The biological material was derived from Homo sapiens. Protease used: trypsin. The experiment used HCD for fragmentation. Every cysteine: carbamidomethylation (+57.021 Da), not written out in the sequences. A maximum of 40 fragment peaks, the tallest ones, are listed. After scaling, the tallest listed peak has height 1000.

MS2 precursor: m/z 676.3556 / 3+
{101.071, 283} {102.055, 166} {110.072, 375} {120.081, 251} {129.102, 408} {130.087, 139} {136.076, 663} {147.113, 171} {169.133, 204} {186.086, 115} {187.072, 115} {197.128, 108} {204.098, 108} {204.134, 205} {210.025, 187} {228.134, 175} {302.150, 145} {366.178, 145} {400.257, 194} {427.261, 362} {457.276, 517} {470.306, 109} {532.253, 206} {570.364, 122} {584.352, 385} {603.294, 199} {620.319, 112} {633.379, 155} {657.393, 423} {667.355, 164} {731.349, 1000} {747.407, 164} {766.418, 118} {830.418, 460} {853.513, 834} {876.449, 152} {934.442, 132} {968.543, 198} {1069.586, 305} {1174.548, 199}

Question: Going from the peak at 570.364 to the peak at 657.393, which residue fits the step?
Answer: The residue matching the gap of 87.029 is serine (S), residue mass 87.032.

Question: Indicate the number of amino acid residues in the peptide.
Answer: 19 residues.

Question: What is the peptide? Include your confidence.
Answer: RM(+15.99)LDAQVQTDPVSIGPVGK
Reliability: 99%

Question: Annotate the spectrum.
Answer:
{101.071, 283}[imm. Q] {102.055, 166}[?] {110.072, 375}[?] {120.081, 251}[?] {129.102, 408}[y1-H2O+] {130.087, 139}[y1-NH3+] {136.076, 663}[?] {147.113, 171}[y1+] {169.133, 204}[internal PV-CO] {186.086, 115}[?] {187.072, 115}[internal DA] {197.128, 108}[internal PV] {204.098, 108}[?] {204.134, 205}[y2+] {210.025, 187}[?] {228.134, 175}[internal QV] {302.150, 145}[b5++] {366.178, 145}[b6++] {400.257, 194}[y4+] {427.261, 362}[y9++] {457.276, 517}[y5+] {470.306, 109}[?] {532.253, 206}[b4+] {570.364, 122}[y6+] {584.352, 385}[?] {603.294, 199}[b5+] {620.319, 112}[?] {633.379, 155}[?] {657.393, 423}[y7+] {667.355, 164}[b6-CH4SO+] {731.349, 1000}[b6+] {747.407, 164}[?] {766.418, 118}[b7-CH4SO+] {830.418, 460}[b7+] {853.513, 834}[y9+] {876.449, 152}[?] {934.442, 132}[?] {968.543, 198}[y10+] {1069.586, 305}[y11+] {1174.548, 199}[b10+]